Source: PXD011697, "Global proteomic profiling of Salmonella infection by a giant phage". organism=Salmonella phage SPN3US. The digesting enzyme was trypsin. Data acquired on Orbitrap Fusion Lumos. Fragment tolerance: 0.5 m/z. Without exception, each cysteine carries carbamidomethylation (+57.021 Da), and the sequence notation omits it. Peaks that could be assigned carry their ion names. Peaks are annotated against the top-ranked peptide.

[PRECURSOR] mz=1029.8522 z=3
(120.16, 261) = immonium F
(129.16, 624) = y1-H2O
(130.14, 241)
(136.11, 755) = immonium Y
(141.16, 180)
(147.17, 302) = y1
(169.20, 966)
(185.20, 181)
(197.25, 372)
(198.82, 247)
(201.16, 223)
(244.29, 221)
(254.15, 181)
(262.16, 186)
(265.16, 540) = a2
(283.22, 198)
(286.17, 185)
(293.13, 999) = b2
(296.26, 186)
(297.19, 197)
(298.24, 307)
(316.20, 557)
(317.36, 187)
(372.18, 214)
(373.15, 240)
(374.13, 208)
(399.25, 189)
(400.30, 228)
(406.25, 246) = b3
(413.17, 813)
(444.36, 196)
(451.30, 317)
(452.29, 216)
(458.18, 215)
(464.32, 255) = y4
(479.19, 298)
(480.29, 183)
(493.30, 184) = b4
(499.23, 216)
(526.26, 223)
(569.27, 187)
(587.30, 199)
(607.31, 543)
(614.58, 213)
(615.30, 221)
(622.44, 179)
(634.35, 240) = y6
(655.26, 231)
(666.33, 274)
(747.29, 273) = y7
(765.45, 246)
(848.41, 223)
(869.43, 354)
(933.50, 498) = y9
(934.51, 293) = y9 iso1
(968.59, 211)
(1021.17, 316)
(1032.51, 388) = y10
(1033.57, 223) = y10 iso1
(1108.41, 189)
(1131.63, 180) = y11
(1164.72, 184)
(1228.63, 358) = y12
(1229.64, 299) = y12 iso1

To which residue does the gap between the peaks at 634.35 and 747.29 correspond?
The observed gap, 112.94, agrees with the residue mass of leucine or isoleucine (L/I), 113.08.

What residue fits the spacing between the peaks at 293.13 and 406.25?
The residue matching the gap of 113.12 is leucine or isoleucine (L/I), residue mass 113.08.

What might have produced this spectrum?
  YELSQEM(+15.99)NEIKPAFYPVVGELAVM(+15.99)AVK, 0.99